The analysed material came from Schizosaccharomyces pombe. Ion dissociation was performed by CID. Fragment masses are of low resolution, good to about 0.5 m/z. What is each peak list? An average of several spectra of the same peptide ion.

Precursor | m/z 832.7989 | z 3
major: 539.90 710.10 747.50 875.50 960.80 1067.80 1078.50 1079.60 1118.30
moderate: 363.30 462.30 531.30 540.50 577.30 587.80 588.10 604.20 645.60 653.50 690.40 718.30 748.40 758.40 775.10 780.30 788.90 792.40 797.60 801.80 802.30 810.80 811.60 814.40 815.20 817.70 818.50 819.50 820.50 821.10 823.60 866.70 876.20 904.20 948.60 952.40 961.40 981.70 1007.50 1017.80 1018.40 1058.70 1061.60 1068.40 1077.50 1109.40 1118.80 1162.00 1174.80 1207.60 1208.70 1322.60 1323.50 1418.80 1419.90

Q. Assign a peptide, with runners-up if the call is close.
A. LVQRPQLLLLDEPYAGLDVTSR
Match probability: 99%

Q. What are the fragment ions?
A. y3 (363.30); y4 (462.30); y10++ (539.90); y5 (577.30); b10++ (587.80); y11++ (604.20); b11++ (645.60); y6 (690.40); b12++ (710.10); y13++ (718.30); y7 (747.50); y7 13C (748.40); b13++ (758.40); y14++ (775.10); y8 (818.50); b15-H2O++ (866.70); b15++ (875.50); b16++ (904.20); b8 (948.60); b17++ (960.80); y9 (981.70); b18++ (1018.40); b19-H2O++ (1058.70); b9 (1061.60); b19++ (1067.80); y10 (1078.50); y10 13C (1079.60); b20++ (1118.30); b21++ (1162.00); b10 (1174.80); y11 (1207.60); y11 13C (1208.70); y12 (1322.60); y12 13C (1323.50); b12 (1418.80); b12 13C (1419.90)

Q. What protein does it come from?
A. Uncharacterized ABC transporter ATP-binding protein C323.04 (SPAC323.04, Q9UT95), residues 163 to 184.